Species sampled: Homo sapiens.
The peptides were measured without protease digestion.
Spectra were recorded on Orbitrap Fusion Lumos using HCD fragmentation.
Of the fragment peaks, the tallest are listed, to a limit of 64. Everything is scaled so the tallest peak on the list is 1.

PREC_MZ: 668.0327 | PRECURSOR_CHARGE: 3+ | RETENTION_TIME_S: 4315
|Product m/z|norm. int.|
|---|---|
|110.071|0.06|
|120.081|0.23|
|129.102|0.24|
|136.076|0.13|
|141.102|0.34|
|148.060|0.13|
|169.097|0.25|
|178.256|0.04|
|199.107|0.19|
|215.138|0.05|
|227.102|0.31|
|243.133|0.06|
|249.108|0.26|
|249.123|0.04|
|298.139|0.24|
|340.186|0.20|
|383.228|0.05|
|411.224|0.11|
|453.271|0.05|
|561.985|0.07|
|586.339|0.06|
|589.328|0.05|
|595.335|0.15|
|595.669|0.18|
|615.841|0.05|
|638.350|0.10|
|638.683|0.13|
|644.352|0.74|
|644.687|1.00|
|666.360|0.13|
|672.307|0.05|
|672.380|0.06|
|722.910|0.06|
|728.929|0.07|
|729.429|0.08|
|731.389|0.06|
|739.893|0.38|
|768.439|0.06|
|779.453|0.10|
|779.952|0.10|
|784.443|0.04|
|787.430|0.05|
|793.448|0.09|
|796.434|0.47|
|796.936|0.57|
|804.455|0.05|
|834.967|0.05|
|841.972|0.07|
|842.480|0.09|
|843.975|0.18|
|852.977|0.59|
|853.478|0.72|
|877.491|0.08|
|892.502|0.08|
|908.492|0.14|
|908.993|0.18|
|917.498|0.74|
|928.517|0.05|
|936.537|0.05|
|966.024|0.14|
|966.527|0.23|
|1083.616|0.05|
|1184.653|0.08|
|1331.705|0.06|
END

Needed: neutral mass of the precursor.
2001.076 Da, i.e. (m/z − 1.00728) × 3.

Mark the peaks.
148.060  y1
249.108  y2
1331.705  y11
666.360  y11^2
739.893  y12^2
796.434  y13^2
852.977  y14^2
917.498  y15^2
966.024  y16^2
644.352  y16^3
169.097  b2
298.139  b3
411.224  b4
768.439  b13^2
877.491  b15^2
787.430  y13-H2O^2
843.975  y14-H2O^2
908.492  y15-H2O^2
908.993  y15-NH3^2
141.102  a2
383.228  a4
199.107  internal PE-CO
215.138  internal EL-CO
227.102  internal PE
243.133  internal EL
249.123  internal FT
340.186  internal PEL
453.271  internal PELL
120.081  F immonium
136.076  Y immonium
644.687  y16^3 13C
796.936  y13^2 13C
853.478  y14^2 13C
966.527  y16^2 13C

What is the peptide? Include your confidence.
APELLFFAKRYKAAFTE (confidence 0.99)